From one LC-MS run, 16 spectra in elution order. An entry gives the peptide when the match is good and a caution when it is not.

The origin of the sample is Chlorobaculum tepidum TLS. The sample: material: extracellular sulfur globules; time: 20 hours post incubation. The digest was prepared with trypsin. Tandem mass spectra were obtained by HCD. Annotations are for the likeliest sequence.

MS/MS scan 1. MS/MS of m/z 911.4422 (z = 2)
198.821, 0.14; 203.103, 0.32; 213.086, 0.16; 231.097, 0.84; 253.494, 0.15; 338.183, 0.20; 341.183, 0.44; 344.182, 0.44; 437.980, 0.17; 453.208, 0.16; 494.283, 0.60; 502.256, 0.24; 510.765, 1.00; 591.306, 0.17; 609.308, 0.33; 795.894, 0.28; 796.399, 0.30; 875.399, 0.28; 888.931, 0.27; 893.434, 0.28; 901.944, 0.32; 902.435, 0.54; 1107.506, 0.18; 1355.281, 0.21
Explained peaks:
338.183	y2 +YR
494.283	y3 +R
609.308	y4 +D
510.765	y8²⁺
795.894	y14²⁺
231.097	b2 +TE
344.182	b3 +L
502.256	b5 +AS
591.306	y4-H2O
875.399	y7-NH3
213.086	b2-H2O
203.103	a2
901.944	parent-H2O²⁺
902.435	parent-NH3²⁺
341.183	internal PDK
796.399	y14²⁺ 13C
Suggested sequence: TELASSPDKPADDRYR with an M+1 precursor (fairly confident, 90%)
Modified residues: none; Calculated monoisotopic mass: 1819.8701 Da; Residues whose order the peaks leave open: T1-E2, A4-S5, S6-D8, K9-D12, Y15-R16

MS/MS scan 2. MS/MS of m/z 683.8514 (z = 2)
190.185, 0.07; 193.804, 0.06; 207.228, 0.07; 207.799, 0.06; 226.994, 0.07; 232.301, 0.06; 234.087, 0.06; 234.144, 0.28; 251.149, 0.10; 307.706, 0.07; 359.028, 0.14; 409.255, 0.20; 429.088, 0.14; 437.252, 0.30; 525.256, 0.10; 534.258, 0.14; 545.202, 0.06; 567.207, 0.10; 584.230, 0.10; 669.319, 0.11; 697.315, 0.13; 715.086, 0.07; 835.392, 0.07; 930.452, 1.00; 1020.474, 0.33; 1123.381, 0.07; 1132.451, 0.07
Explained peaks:
234.144	y2 +SK
930.452	y9
534.258	y10²⁺ +H
437.252	b4
835.392	b8
1020.474	b10 +AN
525.256	y10-H2O²⁺
409.255	a4
251.149	internal IH
584.230	internal PEGDAN
Suggested sequence: VSIHPEGDANISK (fairly confident, 90%)
Modified residues: none; Calculated monoisotopic mass: 1365.6888 Da; Residues whose order the peaks leave open: V1-I3, P5-D8, A9-N10, S12-K13

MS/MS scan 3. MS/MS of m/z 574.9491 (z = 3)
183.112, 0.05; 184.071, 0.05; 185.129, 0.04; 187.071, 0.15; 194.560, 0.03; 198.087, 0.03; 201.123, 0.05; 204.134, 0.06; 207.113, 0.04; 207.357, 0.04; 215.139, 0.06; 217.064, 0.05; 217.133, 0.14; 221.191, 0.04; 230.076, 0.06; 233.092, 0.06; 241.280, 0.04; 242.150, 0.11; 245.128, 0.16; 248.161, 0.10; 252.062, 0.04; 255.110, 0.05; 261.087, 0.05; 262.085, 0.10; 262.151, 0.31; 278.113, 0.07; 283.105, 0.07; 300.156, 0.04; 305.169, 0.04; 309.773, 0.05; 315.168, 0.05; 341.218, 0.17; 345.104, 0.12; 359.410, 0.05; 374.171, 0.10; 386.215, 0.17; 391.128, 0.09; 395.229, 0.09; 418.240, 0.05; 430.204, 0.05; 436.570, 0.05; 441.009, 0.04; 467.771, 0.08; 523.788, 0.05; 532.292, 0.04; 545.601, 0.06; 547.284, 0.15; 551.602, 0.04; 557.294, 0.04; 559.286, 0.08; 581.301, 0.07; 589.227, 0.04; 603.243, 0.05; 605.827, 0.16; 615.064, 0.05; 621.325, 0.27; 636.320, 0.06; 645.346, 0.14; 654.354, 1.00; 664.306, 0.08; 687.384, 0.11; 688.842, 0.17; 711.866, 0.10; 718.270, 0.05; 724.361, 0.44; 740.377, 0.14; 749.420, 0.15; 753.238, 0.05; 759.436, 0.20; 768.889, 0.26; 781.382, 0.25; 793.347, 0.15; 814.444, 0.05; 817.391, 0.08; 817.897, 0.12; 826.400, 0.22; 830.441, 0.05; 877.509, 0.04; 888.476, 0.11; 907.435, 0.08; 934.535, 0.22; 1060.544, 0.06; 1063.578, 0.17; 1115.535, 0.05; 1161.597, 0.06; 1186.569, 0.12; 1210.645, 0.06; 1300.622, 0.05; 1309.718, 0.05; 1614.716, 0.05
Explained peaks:
248.161	y2 +TK
395.229	y3 +F
621.325	y5 +PE
749.420	y6 +K
877.509	y7 +K
934.535	y8 +G
467.771	y8²⁺
1063.578	y9 +E
532.292	y9²⁺
1210.645	y10 +F
605.827	y10²⁺
654.354	y11²⁺ +P
711.866	y12²⁺ +D
740.377	y13²⁺ +G
768.889	y14²⁺ +G
826.400	y15²⁺ +N[Deamidated]
187.071	b2 +AN[Deamidated]
645.346	y11-H2O²⁺
817.391	y15-H2O²⁺
283.105	b4-H2O
230.076	internal N[Deamidated]GG
315.168	internal EGK
345.104	internal N[Deamidated]GGD
374.171	internal PFE
559.286	internal PFEGK
687.384	internal PFEGKK
817.897	y15-H2O²⁺ 13C
Suggested sequence: AN[Deamidated]GGDPFEGKKPEFTK (fairly confident, 90%)
Modified residues: deamidation on N2; Calculated monoisotopic mass: 1721.8261 Da; Residues whose order the peaks leave open: P12-E13, T15-K16

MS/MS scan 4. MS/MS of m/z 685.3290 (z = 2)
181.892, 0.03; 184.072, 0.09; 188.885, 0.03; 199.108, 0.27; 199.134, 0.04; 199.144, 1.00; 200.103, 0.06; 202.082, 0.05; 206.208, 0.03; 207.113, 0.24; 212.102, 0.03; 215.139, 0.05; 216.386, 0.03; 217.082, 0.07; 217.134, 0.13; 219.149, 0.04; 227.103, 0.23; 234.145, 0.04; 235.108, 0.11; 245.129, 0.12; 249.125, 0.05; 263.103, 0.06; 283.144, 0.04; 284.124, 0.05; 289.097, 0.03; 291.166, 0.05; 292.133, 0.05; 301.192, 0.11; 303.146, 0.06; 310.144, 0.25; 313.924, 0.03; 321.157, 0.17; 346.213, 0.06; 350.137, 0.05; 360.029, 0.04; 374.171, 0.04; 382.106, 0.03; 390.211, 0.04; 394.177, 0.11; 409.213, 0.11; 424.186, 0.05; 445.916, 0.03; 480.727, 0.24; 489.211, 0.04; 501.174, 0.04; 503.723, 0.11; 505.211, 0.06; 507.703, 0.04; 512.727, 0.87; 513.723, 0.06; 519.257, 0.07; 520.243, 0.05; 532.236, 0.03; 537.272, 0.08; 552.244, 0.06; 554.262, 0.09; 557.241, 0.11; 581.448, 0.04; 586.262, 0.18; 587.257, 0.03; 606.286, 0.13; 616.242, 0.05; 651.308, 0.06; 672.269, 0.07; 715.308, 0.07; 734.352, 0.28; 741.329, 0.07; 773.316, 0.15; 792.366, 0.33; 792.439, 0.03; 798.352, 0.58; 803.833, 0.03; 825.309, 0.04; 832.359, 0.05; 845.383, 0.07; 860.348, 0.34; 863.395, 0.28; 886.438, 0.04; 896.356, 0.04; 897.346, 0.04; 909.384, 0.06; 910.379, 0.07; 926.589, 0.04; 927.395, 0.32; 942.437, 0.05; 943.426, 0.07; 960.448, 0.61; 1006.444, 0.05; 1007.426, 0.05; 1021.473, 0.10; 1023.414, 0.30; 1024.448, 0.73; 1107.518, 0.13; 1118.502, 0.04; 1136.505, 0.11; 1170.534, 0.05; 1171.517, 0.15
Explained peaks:
310.144	y2 +M[Dioxidation]K
409.213	y3 +V
537.272	y4 +Q
741.329	y6 +GM[Oxidation]
798.352	y7 +G
927.395	y8 +E
1024.448	y9 +P
512.727	y9²⁺
1171.517	y10 +F
586.262	y10²⁺
199.144	b2 +VV
346.213	b3 +F
292.133	y2-H2O
519.257	y4-H2O
520.243	y4-NH3
734.352	y7-CH4SO
863.395	y8-CH4SO
909.384	y8-H2O
960.448	y9-CH4SO
1006.444	y9-H2O
1007.426	y9-NH3
480.727	y9-CH4SO²⁺
503.723	y9-H2O²⁺
1107.518	y10-CH4SO
554.262	y10-CH4SO²⁺
199.108	internal PE-CO
217.134	internal FP-CO
227.103	internal PE
245.129	internal FP
284.124	internal PEG
374.171	internal FPE
616.242	internal PEGGM[Oxidation]Q
Suggested sequence: VVFPEGGM[Oxidation]QVM[Dioxidation]K (fairly confident, 90%)
Modified residues: oxidation on M8 and dioxidation on M11; Calculated monoisotopic mass: 1368.6418 Da; Residues whose order the peaks leave open: G7-M8, M11-K12

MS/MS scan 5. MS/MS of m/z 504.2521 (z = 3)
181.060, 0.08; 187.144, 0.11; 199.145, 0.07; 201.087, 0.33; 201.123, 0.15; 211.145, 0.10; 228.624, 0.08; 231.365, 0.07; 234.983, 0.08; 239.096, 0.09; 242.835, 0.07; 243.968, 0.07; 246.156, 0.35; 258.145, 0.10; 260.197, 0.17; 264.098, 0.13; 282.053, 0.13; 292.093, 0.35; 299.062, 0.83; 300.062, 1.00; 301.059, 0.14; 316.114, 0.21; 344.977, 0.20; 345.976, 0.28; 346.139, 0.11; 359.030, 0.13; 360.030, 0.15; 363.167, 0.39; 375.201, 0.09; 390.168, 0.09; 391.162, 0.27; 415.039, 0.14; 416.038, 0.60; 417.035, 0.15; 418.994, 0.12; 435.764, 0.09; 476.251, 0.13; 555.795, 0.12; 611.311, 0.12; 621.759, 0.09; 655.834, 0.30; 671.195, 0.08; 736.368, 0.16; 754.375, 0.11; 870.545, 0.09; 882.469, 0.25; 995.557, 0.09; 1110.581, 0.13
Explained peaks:
260.197	y2 +LK
754.375	y5 +EYW[Oxidation]
882.469	y6 +K
995.557	y7 +L
1110.581	y8 +D
555.795	y8²⁺
655.834	y10²⁺ +AE
201.087	b2 +AE
736.368	y5-H2O
611.311	y9-H2O²⁺
Suggested sequence: AEAEDLKEYW[Oxidation]LK (leaning, 70%)

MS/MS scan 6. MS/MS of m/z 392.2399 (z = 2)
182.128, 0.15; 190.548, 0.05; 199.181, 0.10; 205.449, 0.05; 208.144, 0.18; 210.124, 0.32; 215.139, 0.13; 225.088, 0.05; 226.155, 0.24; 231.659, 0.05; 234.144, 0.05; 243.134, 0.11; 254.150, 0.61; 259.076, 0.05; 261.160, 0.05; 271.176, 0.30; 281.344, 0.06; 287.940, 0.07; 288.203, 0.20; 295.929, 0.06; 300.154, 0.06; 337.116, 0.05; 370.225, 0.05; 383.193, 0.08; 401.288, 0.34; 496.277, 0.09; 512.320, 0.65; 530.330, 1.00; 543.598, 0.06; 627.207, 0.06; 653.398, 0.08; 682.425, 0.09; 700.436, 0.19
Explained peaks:
288.203	y2 +LR
401.288	y3 +L
530.330	y4 +E
254.150	b3 +GVP
383.193	b4 +E
496.277	b5 +L
271.176	y2-NH3
512.320	y4-H2O
226.155	a3
215.139	internal EL-CO
243.134	internal EL
Suggested sequence: GVPELLR (tentative, 60%)

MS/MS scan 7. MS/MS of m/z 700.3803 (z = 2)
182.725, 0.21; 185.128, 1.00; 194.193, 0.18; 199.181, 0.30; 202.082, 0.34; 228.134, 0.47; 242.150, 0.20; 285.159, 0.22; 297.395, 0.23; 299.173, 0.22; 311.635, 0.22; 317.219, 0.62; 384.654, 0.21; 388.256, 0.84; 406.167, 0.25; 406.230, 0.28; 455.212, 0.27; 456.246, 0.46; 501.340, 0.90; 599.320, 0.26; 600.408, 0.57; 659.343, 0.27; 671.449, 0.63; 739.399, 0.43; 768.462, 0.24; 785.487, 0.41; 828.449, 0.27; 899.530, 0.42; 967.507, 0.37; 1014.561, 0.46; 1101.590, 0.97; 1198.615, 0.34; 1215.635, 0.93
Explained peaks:
317.219	y3 +GLK
388.256	y4 +A
501.340	y5 +L
600.408	y6 +V
671.449	y7 +A
785.487	y8 +N
899.530	y9 +N
1014.561	y10 +D
1101.590	y11 +S
1215.635	y12 +N
185.128	b2 +AL
299.173	b3 +N
768.462	y8-NH3
1198.615	y12-NH3
599.320	y12-H2O²⁺
202.082	internal NS
228.134	internal LN
242.150	internal LAG
Suggested sequence: ALNSDNNAVLAGLK (confident, 99%)
Modified residues: none; Calculated monoisotopic mass: 1398.7467 Da; Residues whose order the peaks leave open: A1-L2, G12-K14

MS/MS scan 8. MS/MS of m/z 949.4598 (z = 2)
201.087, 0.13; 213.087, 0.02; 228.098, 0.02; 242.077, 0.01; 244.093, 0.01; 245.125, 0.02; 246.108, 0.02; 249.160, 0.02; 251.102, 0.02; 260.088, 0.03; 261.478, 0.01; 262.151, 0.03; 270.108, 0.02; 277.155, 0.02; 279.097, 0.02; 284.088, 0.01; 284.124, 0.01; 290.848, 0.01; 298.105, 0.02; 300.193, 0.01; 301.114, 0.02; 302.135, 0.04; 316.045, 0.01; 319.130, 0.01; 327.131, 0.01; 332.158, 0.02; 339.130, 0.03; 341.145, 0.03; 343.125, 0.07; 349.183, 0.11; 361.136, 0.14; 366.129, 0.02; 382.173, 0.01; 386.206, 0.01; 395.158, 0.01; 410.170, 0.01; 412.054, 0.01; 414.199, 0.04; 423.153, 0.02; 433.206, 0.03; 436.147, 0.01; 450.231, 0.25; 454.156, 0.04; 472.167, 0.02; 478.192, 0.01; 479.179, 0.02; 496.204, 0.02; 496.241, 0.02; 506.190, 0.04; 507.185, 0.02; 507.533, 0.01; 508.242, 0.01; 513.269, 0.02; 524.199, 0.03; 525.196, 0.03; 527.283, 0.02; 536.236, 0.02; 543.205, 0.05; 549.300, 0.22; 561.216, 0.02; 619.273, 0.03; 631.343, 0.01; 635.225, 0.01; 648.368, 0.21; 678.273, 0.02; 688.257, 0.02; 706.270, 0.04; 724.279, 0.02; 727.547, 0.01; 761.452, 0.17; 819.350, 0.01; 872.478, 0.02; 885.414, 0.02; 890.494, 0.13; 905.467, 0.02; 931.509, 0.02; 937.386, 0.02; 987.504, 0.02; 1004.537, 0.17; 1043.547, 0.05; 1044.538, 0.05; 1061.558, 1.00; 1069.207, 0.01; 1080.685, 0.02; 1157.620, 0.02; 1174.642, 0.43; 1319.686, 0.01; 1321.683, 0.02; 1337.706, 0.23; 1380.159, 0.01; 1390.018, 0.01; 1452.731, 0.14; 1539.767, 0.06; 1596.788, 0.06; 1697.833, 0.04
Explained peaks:
262.151	y2 +SR
349.183	y3 +S
450.231	y4 +T
549.300	y5 +V
648.368	y6 +V
761.452	y7 +I
890.494	y8 +E
1004.537	y9 +N
1061.558	y10 +G
1174.642	y11 +L
1337.706	y12 +Y
1452.731	y13 +D
1539.767	y14 +S
1596.788	y15 +G
1697.833	y16 +T
201.087	b2 +AE
302.135	b3 +T
561.216	b6 +GSD
724.279	b7 +Y
245.125	y2-NH3
332.158	y3-NH3
433.206	y4-NH3
631.343	y6-NH3
872.478	y8-H2O
987.504	y9-NH3
1043.547	y10-H2O
1044.538	y10-NH3
1157.620	y11-NH3
1319.686	y12-H2O
284.124	b3-H2O
341.145	b4-H2O
543.205	b6-H2O
706.270	b7-H2O
819.350	b8-H2O
228.098	internal TGS-H2O
242.077	internal GSD-H2O
244.093	internal NE
246.108	internal TGS
249.160	internal YL-CO
251.102	internal DY-CO
260.088	internal GSD
277.155	internal YL
279.097	internal DY
300.193	internal VVT
301.114	internal GNE
361.136	internal TGSD
366.129	internal SDY
414.199	internal LGNE
423.153	internal GSDY
Suggested sequence: AETGSDYLGNEIVVTSSR (confident, 99%)
Modified residues: none; Calculated monoisotopic mass: 1896.9065 Da; Residues whose order the peaks leave open: A1-E2, S17-R18

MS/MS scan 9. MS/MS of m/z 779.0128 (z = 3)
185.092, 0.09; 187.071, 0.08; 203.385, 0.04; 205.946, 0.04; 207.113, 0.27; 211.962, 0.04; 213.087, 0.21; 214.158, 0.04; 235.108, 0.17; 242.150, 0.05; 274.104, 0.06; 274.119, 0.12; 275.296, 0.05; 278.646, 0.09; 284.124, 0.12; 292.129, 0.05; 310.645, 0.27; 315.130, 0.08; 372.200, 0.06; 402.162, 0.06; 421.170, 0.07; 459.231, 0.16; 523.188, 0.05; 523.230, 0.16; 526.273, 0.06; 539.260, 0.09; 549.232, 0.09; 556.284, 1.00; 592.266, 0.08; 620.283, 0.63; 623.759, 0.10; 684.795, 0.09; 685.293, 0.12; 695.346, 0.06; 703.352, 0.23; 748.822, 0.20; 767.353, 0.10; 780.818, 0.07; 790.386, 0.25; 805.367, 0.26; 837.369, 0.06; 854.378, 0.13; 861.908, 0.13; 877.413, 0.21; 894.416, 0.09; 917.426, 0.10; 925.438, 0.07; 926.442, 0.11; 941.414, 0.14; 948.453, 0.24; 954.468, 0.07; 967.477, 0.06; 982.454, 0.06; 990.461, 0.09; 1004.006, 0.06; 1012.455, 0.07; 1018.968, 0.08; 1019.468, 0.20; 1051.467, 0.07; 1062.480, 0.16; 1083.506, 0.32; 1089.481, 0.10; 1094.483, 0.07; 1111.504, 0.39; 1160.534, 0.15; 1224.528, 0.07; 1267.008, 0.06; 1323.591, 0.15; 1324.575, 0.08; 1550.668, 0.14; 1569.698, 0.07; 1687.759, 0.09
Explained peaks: no assignments
Suggested sequence: none found

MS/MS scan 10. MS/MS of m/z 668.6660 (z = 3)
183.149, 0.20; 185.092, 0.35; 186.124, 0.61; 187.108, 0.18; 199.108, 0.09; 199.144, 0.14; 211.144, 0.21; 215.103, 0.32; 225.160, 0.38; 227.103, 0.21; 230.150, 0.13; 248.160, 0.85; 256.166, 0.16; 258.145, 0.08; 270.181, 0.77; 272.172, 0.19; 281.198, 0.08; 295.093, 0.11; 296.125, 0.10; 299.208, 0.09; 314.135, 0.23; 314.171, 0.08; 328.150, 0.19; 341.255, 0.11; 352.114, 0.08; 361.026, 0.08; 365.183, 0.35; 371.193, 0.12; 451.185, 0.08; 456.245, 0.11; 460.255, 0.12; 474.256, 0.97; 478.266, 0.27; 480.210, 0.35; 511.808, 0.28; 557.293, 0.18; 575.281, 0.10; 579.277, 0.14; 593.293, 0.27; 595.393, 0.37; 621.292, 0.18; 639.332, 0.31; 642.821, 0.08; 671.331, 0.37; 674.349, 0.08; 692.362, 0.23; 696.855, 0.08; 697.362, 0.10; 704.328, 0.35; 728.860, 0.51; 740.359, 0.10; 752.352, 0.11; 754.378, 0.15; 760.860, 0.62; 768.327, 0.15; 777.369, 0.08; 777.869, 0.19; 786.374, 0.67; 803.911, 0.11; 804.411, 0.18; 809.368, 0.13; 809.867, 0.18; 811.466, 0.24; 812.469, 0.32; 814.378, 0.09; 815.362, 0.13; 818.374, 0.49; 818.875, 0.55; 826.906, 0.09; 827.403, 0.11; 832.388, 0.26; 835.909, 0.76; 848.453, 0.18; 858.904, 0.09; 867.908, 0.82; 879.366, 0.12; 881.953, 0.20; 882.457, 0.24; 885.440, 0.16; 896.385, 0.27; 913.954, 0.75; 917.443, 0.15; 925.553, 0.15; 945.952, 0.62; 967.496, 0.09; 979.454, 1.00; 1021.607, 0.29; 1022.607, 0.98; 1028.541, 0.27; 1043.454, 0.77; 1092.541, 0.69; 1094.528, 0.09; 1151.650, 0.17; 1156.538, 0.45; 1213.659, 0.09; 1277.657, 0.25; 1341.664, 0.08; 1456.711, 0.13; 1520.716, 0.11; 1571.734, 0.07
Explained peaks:
248.160	y2 +TK
474.256	y4 +PE
621.292	y5 +M[Oxidation]
1520.716	y12
760.860	y12²⁺
818.374	y13²⁺ +D
867.908	y14²⁺ +V
917.443	y15²⁺ +V
945.952	y16²⁺ +G
270.181	b3 +IGV
230.150	y2-H2O
456.245	y4-H2O
557.293	y5-CH4SO
1456.711	y12-CH4SO
728.860	y12-CH4SO²⁺
752.352	y12-NH3²⁺
1571.734	y13-CH4SO
786.374	y13-CH4SO²⁺
809.368	y13-H2O²⁺
809.867	y13-NH3²⁺
835.909	y14-CH4SO²⁺
858.904	y14-H2O²⁺
885.440	y15-CH4SO²⁺
913.954	y16-CH4SO²⁺
256.166	internal GVV
299.208	internal GKI
314.171	internal VVD
328.150	internal PET
371.193	internal GVVD
818.875	y13²⁺ 13C
Suggested sequence: IGVVDYGKIFQM[Dioxidation]M[Oxidation]PETK (fairly confident, 85%)
Modified residues: dioxidation on M12 and oxidation on M13; Calculated monoisotopic mass: 2002.9744 Da; Residues whose order the peaks leave open: Y6-M12, P14-E15, T16-K17

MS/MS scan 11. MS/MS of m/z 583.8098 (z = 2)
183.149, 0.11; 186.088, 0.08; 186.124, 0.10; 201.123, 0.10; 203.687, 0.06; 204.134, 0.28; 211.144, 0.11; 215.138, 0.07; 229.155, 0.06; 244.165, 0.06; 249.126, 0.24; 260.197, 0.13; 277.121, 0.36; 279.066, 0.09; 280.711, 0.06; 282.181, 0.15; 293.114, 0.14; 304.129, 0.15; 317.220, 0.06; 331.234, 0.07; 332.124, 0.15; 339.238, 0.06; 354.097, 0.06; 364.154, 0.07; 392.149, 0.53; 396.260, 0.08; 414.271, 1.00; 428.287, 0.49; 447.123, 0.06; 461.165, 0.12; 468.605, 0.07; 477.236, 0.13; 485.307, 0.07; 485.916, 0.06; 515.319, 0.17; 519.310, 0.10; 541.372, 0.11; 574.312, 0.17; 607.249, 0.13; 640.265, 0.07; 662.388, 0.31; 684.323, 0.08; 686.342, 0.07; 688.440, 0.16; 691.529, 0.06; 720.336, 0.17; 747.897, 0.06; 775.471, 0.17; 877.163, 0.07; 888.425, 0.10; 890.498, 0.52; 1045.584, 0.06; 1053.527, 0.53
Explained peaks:
204.134	y2 +GK
317.220	y3 +I
414.271	y4 +P
515.319	y5 +T
662.388	y6 +F
775.471	y7 +I
890.498	y8 +D
1053.527	y9 +M[Dioxidation]
277.121	b2 +IM[Dioxidation]
392.149	b3 +D
186.124	y2-H2O
396.260	y4-H2O
249.126	a2
364.154	a3
183.149	internal PI-CO
211.144	internal PI
279.066	internal M[Dioxidation]D
477.236	internal DIFT
Suggested sequence: IM[Dioxidation]DIFTPIGK (fairly confident, 90%)
Modified residues: dioxidation on M2; Calculated monoisotopic mass: 1165.6053 Da; Residues whose order the peaks leave open: G9-K10

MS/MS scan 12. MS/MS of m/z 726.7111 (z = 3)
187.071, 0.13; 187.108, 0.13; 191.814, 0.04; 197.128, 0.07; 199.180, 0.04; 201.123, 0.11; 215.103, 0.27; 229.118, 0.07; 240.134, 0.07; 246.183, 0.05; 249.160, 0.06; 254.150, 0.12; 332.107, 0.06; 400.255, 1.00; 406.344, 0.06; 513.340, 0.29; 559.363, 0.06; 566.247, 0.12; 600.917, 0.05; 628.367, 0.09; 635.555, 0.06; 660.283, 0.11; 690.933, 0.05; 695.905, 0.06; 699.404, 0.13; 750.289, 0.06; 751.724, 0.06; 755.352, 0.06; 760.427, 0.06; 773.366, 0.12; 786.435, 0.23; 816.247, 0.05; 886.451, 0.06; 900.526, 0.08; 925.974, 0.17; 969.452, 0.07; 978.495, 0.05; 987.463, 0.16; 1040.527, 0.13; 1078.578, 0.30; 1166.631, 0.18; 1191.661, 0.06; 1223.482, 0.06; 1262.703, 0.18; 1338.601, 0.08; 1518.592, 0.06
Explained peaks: no assignments
Suggested sequence: unidentified

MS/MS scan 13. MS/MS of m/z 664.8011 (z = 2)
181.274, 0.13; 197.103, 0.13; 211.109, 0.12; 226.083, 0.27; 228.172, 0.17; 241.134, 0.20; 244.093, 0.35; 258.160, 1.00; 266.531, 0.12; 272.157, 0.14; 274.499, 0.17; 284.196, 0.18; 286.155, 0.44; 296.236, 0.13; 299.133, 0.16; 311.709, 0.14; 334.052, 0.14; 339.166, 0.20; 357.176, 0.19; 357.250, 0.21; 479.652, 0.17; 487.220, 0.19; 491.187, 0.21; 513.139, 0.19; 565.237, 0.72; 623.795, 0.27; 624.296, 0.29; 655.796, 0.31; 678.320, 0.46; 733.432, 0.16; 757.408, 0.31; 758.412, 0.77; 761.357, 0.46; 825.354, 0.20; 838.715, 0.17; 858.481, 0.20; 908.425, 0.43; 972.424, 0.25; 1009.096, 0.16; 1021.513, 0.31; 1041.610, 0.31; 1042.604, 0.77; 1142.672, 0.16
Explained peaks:
565.237	y4
678.320	y5 +L
825.354	y6 +M[Oxidation]
972.424	y7 +F
244.093	b2 +QD
357.176	b3 +L
491.187	y3-NH3
761.357	y6-CH4SO
908.425	y7-CH4SO
1021.513	y8-CH4SO
226.083	b2-H2O
339.166	b3-H2O
487.220	b4-NH3
655.796	parent-H2O²⁺
Suggested sequence: QDLFM[Oxidation]LGW[Dioxidation]DR (fairly confident, 85%)
Modified residues: oxidation on M5 and dioxidation on W8; Calculated monoisotopic mass: 1327.5867 Da; Residues whose order the peaks leave open: Q1-D2, G7-R10

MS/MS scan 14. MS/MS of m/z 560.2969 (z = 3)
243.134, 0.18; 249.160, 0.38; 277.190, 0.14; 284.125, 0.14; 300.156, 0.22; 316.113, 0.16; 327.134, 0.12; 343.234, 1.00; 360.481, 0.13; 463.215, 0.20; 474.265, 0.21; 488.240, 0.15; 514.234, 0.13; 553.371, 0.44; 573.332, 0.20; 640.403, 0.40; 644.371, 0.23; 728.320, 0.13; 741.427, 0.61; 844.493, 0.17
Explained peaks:
343.234	y3 +PVK
553.371	y5 +PL
277.190	y5²⁺
640.403	y6 +S
844.493	y8 +GF
463.215	b4
249.160	a2
243.134	internal EI
300.156	internal LGE
316.113	internal EEG
Suggested sequence: YLGEIEEGFSPLPVK with an M+1 precursor (fairly confident, 90%)
Modified residues: none; Calculated monoisotopic mass: 1676.8661 Da; Residues whose order the peaks leave open: Y1-E4, I5-E7, G8-F9, P11-L12, P13-K15

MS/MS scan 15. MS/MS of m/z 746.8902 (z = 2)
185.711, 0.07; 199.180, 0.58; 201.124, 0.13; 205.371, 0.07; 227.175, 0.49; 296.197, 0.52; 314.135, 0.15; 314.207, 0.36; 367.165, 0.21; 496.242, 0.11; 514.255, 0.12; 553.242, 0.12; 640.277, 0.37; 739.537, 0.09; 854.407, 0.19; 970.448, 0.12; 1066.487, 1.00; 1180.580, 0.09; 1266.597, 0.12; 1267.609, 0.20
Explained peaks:
367.165	y3 +GM[Dioxidation]K
553.242	y4 +W
640.277	y5 +S
854.407	y7 +TL
1066.487	y9 +PD
1266.597	y11 +SL
227.175	b2 +LL
314.207	b3 +S
296.197	b3-H2O
199.180	a2
201.124	internal LS
314.135	internal PDT
Suggested sequence: LLSLPDTLSWGM[Dioxidation]K (fairly confident, 85%)
Modified residues: dioxidation on M12; Calculated monoisotopic mass: 1491.7643 Da; Residues whose order the peaks leave open: P5-D6, T7-L8, G11-K13

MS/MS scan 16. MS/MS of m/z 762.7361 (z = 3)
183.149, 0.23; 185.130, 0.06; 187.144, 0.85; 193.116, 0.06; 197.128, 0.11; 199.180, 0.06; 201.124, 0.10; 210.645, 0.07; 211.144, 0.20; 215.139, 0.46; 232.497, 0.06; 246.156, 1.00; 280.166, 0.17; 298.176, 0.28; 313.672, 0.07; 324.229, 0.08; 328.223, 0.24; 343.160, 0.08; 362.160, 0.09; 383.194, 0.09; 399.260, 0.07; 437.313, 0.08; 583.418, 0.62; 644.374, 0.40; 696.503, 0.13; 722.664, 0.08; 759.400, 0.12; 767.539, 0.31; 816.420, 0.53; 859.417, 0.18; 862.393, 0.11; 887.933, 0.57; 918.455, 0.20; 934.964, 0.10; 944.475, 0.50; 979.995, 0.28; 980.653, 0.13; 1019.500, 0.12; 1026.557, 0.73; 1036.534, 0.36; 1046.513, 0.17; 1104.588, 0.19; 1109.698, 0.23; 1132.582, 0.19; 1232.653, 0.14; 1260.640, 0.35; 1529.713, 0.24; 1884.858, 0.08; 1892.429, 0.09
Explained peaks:
246.156	y2 +AR
644.374	y6
759.400	y7 +D
816.420	y8 +G
1026.557	y10 +PI
859.417	y16²⁺
887.933	y17²⁺ +G
944.475	y18²⁺ +L
979.995	y19²⁺ +A
1036.534	y20²⁺ +L
215.139	b2 +TI
328.223	b3 +L
399.260	b4 +A
918.455	b9
1019.500	b10 +T
1132.582	b11 +I
1260.640	b12 +Q
197.128	b2-H2O
187.144	a2
1104.588	a11
1232.653	a12
183.149	internal PI-CO
185.130	internal LA
211.144	internal PI
383.194	internal PIGD
Suggested sequence: TILALGPDDTIQPIGDLAVDAR and a sodium ion in place of a proton (+21.982 Da), position not fixed by the fragments (fairly confident, 90%)